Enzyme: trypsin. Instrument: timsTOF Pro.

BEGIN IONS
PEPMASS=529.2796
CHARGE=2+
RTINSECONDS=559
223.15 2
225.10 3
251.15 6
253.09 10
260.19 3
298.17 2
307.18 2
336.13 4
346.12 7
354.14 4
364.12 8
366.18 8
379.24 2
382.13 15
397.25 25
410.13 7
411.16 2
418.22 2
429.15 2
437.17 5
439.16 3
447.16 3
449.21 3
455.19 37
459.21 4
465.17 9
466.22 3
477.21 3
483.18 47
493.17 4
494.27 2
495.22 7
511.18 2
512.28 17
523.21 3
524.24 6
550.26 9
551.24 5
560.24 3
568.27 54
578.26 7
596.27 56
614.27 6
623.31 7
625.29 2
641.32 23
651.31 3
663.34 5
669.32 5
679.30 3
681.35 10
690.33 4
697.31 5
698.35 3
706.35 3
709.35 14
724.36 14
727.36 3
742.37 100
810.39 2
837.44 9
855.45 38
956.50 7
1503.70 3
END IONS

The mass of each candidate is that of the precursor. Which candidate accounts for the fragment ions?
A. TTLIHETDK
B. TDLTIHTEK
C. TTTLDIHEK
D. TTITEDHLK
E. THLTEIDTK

Answer: D

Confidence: 99%
Matched peaks: 260.19 -> y2, 397.25 -> y3, 512.28 -> y4, 641.32 -> y5, 742.37 -> y6, 855.45 -> y7, 956.50 -> y8, 379.24 -> y3-H2O, 494.27 -> y4-H2O, 623.31 -> y5-H2O, 724.36 -> y6-H2O, 837.44 -> y7-H2O, 298.17 -> b3-H2O, 346.12 -> internal TED, 364.12 -> internal EDH-H2O, 366.18 -> internal DHL, 382.13 -> internal EDH, 459.21 -> internal ITED, 483.18 -> internal TEDH, 495.22 -> internal EDHL